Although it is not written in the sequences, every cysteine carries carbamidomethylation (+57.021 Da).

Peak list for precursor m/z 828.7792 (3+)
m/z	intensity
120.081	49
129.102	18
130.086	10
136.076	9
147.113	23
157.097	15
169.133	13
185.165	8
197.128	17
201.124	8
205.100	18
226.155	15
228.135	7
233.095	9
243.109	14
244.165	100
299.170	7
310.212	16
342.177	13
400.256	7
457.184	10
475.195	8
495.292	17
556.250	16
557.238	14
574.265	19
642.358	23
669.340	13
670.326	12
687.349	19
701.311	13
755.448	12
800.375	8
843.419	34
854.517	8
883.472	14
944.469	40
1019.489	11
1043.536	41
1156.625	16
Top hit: TMNGAVIPVLANFIVTGEEQGVPK (prob. 99%)
Mods: none | Elemental formula: C111H182N28O34S | Mass error: +2.6 ppm | Intensity explained: 91% | Backbone bonds with an ion: 12 of 23 | Source protein: Methylmalonyl-CoA mutase, mitochondrial (MMUT, P22033) | Location: 187-210 | Species: Homo sapiens | Precursor neutral mass: 2483.316 Da
Labelled peaks: [(147.113, "y(1)+"), (244.165, "y(2)+"), (400.256, "y(4)+"), (843.419, "y(8)+"), (944.469, "y(9)+"), (1043.536, "y(10)+"), (1156.625, "y(11)+"), (233.095, "b(2)+"), (475.195, "b(5)+"), (574.265, "b(6)+"), (687.349, "b(7)+"), (883.472, "b(9)+"), (129.102, "y(1)-H2O+"), (130.086, "y(1)-NH3+"), (226.155, "y(2)-H2O+"), (457.184, "b(5)-H2O+"), (556.250, "b(6)-H2O+"), (557.238, "b(6)-NH3+"), (669.340, "b(7)-H2O+"), (670.326, "b(7)-NH3+"), (205.100, "a(2)+"), (157.097, "internal GV"), (169.133, "internal PV-CO"), (197.128, "internal PV"), (201.124, "internal VT"), (228.135, "internal GAV"), (243.109, "internal NGA"), (299.170, "internal LAN"), (310.212, "internal VIP"), (342.177, "internal NGAV"), (495.292, "internal PVLAN"), (642.358, "internal PVLANF"), (120.081, "Imm-F")]

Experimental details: Sample species: Homo sapiens. Sample details: method: Q Exactive, LC-MS/MS. Precursor fragmentation: HCD.